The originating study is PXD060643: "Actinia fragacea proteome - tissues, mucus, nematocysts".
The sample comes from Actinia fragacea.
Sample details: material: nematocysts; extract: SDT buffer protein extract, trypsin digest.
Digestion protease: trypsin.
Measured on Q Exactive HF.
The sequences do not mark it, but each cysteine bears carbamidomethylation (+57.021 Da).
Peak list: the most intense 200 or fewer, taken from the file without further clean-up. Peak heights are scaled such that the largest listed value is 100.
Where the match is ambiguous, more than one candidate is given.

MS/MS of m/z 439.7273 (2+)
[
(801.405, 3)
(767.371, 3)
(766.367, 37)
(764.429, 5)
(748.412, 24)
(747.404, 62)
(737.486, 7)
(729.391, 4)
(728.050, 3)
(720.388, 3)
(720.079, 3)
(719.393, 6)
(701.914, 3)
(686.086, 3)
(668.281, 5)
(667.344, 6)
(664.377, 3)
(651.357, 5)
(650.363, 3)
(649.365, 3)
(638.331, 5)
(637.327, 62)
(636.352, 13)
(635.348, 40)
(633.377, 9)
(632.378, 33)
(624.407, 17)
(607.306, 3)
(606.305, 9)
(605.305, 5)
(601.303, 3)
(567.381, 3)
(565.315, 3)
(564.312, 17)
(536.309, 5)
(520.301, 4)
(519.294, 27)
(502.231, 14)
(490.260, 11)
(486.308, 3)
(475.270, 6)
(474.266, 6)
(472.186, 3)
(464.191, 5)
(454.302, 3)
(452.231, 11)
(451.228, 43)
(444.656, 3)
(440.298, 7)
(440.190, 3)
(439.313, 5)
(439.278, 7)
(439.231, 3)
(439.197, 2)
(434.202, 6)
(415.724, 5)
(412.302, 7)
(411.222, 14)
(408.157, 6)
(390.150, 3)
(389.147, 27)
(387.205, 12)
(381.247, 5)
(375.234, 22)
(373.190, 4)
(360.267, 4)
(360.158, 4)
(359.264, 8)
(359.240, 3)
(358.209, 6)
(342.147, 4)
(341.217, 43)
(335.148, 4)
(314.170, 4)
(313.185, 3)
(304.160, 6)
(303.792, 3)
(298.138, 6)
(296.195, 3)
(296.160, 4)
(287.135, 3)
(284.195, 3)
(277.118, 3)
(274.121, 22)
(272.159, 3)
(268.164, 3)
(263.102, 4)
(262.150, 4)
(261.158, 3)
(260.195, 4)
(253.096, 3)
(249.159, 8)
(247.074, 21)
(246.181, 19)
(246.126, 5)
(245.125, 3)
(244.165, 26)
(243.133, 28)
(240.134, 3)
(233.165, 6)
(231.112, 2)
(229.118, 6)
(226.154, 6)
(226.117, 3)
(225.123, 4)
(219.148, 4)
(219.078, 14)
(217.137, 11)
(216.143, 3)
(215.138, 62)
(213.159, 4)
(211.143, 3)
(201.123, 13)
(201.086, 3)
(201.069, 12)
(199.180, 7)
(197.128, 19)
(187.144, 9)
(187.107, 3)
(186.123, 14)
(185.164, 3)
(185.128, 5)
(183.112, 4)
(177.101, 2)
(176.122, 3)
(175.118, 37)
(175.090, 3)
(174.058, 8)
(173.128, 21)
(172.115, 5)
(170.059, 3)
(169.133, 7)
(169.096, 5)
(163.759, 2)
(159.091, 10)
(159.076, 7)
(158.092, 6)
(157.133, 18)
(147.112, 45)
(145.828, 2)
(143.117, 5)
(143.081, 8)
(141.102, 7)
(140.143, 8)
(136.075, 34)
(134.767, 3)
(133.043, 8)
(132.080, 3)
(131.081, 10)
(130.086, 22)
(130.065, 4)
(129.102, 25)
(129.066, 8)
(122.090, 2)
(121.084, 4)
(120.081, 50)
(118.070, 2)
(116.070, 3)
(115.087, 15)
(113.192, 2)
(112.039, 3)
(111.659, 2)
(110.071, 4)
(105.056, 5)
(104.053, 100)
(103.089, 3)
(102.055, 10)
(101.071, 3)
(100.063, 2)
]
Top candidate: MDLCLVK, probability 99%
Mods: only the fixed ones; Monoisotopic mass: 877.4401 Da; Mass error: -0.1 ppm; Explained intensity: 29%; Protein match: RING-type E3 ubiquitin transferase (LOC116286329, A0A6P8GWN3); Location: 213-219; Neutral mass: 877.440 Da; Stretches of unproven order: none
Annotated peaks: 104.053 imm M, 105.056 imm M 13C, 129.102 y1-H2O, 130.086 y1-NH3, 133.043 imm C(cam), 147.112 y1, 219.078 a2, 246.181 y2, 247.074 b2, 342.147 b3-H2O, 359.264 y3, 360.158 b3, 360.267 y3 13C, 373.190 internal CLV, 387.205 internal LCL, 389.147 internal DLC, 390.150 internal DLC 13C, 502.231 internal DLCL, 519.294 y4, 520.301 y4 13C, 632.378 y5, 633.377 y5 13C, 729.391 y6-H2O, 747.404 y6, 748.412 y6 13C
Another precursor seems to contribute: IEFDLSR [z=2] - 175.118 y1, 243.133 b2, 262.150 y2, 375.234 y3, 490.260 y4, 637.327 y5, 766.367 y6